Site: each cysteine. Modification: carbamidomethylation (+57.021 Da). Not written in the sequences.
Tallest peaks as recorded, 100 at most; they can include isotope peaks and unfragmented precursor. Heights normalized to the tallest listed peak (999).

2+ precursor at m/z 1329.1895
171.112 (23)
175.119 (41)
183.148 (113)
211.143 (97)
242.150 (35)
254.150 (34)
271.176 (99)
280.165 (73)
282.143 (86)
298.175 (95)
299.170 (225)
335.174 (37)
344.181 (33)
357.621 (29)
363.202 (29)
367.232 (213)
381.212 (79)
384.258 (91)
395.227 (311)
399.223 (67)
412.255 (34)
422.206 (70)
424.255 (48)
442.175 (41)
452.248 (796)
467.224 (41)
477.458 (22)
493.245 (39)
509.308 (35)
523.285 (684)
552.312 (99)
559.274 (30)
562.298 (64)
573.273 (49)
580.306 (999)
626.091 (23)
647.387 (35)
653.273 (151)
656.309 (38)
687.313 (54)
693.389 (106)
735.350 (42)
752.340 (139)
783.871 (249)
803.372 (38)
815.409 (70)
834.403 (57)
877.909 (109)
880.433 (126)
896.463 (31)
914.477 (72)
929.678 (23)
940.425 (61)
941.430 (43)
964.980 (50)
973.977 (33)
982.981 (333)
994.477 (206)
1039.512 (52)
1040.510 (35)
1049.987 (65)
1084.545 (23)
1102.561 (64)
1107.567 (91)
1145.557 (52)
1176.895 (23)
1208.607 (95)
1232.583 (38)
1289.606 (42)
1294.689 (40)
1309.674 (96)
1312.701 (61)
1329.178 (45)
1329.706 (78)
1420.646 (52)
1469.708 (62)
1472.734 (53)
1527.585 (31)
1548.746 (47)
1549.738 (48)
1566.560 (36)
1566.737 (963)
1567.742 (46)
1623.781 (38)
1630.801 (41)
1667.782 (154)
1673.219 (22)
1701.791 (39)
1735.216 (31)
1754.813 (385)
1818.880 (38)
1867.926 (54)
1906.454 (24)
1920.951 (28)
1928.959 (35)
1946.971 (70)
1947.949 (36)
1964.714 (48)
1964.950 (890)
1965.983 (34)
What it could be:
1. (pyro)-QAVLGAGLPISTPCTTINKVCASGMK, almost certain
Modifications: cyclisation to pyroglutamate on the N-terminus
Elemental formula: C113H193N31O36S3
Monoisotopic mass: 2656.3387 Da
Error: +9.7 ppm
Intensity explained: 77%
Residues the ladder does not order: Q1-V3, P9-I10, C14-T15, G24-K26
Identified fragments: {"580.31": "b7", "1566.74": "y14", "1964.95": "y18", "452.25": "b5", "523.29": "b6", "1754.81": "y16", "982.98": "y18++", "395.23": "b4", "783.87": "y14++", "299.17": "int. LGAG", "367.23": "a4", "994.48": "y9", "1667.78": "y15", "653.27": "y6", "752.34": "y7", "880.43": "y8", "183.15": "int. LP-CO", "877.91": "y16++", "693.39": "b8", "552.31": "a7", "211.14": "int. LP", "1208.61": "y11", "298.18": "int. PIS", "1107.57": "y10", "282.14": "b3", "280.17": "int. PIS-H2O", "422.21": "y4", "399.22": "int. PIST", "562.30": "b7-H2O", "834.40": "y15++", "687.31": "int. PCTTIN", "1039.51": "y19++", "424.26": "a5", "1567.74": "y14 13C", "1329.18": "precursor++", "735.35": "y13++", "493.25": "y5", "656.31": "int. PISTPC", "335.17": "y3", "242.15": "int. LGA", "254.15": "a3", "973.98": "y18-H2O++", "171.11": "int. AV"}

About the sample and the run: Organism: Homo sapiens. Sample details: clinical group: histologically normal; time: fetal; material: heart; extract: basic reversed-phase peptide fractionation; method: basic reversed-phase fractionation, LTQ Orbitrap Elite; fraction: 17. Digest: trypsin. Fragmentation was done with HCD.